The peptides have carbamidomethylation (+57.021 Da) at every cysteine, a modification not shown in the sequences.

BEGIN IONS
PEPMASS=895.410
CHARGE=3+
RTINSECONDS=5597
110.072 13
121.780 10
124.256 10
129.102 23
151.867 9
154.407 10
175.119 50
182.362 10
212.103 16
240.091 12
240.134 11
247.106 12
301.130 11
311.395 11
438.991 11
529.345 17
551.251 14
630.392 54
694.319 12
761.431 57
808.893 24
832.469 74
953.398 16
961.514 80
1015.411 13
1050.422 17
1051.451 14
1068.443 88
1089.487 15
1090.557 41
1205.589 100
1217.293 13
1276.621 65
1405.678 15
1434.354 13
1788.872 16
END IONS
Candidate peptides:
* EKDSPHMQDPNQADEEAMTQIIR as its M+1 isotope (fairly high)
Molecular formula: C109H175N33O42S2
Bond coverage: 11 of 22
Fragment assignments: 1205.589 is y10 | 1068.443 is b9 | 961.514 is y8 | 832.469 is y7 | 1276.621 is y11 | 761.431 is y6 | 630.392 is y5 | 175.119 is y1 | 1090.557 is y9 | 529.345 is y4 | 1050.422 is b9-H2O | 212.103 is internal-PN | 110.072 is immonium H | 694.319 is b6 | 240.134 is b2-H2O

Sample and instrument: The material is from Homo sapiens. Experimental condition: strain: MCF7; material: cell line. The proteins had been digested by trypsin. How were the ions fragmented? By HCD.